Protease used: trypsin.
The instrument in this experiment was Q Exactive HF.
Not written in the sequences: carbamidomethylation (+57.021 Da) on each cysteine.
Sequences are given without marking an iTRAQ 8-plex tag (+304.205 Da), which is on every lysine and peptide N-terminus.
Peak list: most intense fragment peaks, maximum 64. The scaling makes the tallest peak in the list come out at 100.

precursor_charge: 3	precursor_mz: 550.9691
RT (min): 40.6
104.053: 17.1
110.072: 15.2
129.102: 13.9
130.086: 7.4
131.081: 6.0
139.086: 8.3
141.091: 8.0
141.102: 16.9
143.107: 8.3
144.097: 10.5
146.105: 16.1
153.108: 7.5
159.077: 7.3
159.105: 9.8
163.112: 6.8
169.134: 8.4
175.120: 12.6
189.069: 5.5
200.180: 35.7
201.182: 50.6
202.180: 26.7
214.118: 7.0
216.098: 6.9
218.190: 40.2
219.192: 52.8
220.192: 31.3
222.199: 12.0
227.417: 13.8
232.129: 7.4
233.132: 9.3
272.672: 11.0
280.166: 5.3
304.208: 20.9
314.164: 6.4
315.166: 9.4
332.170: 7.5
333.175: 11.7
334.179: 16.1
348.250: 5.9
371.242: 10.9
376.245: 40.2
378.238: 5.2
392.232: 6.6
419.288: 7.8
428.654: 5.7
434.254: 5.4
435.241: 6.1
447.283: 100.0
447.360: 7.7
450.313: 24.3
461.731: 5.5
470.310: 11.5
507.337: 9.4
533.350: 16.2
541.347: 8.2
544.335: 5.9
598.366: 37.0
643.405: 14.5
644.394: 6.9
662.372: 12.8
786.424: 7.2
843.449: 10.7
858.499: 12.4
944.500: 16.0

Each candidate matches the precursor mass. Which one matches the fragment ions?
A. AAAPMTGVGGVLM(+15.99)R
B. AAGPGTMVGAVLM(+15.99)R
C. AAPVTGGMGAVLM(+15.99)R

Best fit: C
Count the b and y ions that match: 4 for A, 5 for B and 8 for C.

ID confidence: very high, 98%
Ion assignments: b2+ = 447.28; b1+ = 376.25; y6-CH4SO+ = 598.37; Imm-M = 104.05; y10-CH4SO+ = 944.50; b4+ = 643.41; y6+ = 662.37; y1+ = 175.12; b7+ = 858.50; y4-CH4SO+ = 470.31; y3-CH4SO+ = 371.24; y9-CH4SO+ = 843.45; int(VTGG) = 315.17; y5-CH4SO+ = 541.35; a2+ = 419.29; y8-CH4SO+ = 786.42; int(TGG) = 216.10; y3+ = 435.24; a1+ = 348.25; b3+ = 544.34